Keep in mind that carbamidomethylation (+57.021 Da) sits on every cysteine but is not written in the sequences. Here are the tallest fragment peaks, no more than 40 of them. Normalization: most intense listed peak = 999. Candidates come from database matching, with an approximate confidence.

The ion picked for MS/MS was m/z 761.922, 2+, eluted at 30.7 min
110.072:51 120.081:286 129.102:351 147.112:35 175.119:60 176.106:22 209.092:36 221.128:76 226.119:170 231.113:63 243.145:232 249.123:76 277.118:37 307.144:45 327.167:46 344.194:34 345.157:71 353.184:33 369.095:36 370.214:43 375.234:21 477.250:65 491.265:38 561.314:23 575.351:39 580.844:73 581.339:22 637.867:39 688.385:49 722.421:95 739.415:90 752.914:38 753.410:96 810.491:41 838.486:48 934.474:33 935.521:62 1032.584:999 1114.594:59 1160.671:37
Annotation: {"Imm-F": 120.081, "y1": 175.119, "a2": 221.128, "b2-18": 231.113, "int. NK": 243.145, "b2": 249.123, "int. TNK": 344.194, "b3-18": 345.157, "y3": 375.234, "b4": 491.265, "y5": 575.351, "y10^2": 580.844, "y11^2": 637.867, "y12^2": 688.385, "y6": 722.421, "prec-18^2": 752.914, "prec-17^2": 753.410, "y8": 935.521, "y9": 1032.584, "y10": 1160.671}
Candidates:
  FTNKPNVFTVVTR (confidence 99%)
Modifications: none
Calculated monoisotopic mass: 1521.8304 Da
Species: Homo sapiens
Precursor neutral mass: 1521.829 Da

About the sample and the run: Sample source (organism): Homo sapiens. Experimental condition: run type: fraction series; strain: MHCC97H; material: cells; health: hepatocellular carcinoma; method: Q Exactive, data-dependent LC-MS/MS; fraction: fraction 12. Precursors were fragmented using HCD.